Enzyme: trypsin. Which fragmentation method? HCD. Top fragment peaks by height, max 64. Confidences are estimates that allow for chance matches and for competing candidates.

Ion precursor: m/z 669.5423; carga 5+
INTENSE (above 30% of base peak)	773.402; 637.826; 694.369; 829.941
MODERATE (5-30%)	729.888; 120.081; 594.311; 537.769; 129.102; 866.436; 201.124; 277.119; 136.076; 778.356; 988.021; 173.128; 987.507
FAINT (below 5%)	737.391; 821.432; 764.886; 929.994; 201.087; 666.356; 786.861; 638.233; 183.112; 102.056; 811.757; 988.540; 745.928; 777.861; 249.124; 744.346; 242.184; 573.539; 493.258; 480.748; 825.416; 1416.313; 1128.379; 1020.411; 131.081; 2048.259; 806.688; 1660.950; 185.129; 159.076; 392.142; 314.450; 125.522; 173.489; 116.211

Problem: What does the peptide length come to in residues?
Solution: It has 30 residues.

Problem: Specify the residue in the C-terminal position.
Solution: Arginine (R)

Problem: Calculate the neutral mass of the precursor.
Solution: 3342.675 Da, which is the difference m/z − 1.00728 multiplied by 5.

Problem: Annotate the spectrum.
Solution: 773.402 (y14^2); 637.826 (y11^2); 694.369 (y12^2); 829.941 (y15^2); 729.888 (y13^2); 120.081 (Imm-F); 594.311 (y10^2); 537.769 (y9^2); 866.436 (b8); 201.124 (internal-SL); 277.119 (internal-EF); 136.076 (Imm-Y); 778.356 (b14-NH3^2); 173.128 (internal-SL-CO); 987.507 (y18^2); 737.391 (b7); 821.432 (y15-NH3^2); 764.886 (y14-NH3^2); 929.994 (y17^2); 201.087 (internal-AE); 666.356 (b6); 786.861 (b14^2); 183.112 (internal-SL-H2O); 102.056 (Imm-E); 777.861 (b14-H2O^2); 249.124 (internal-EF-CO); 242.184 (b2); 480.748 (y8^2); 131.081 (internal-SA-CO); 185.129 (internal-AL); 159.076 (internal-SA); 392.142 (internal-FED)

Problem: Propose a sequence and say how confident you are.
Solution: LKGFGYAEFEDLDSLLSALSLNEESLGNRR (very high, 99%)

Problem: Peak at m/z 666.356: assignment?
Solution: m/z: 666.356 | Ion: b6 | Description: the first 6 residues (LKGFGY), charge 1+

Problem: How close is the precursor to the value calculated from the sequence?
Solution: Error in ppm: +0.6 (calculated m/z 669.5419).

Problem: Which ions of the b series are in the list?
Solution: b2, b6, b7, b8 and b14.

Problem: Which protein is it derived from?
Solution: Eukaryotic translation initiation factor 4B (EIF4B, P23588), residues 136 to 165.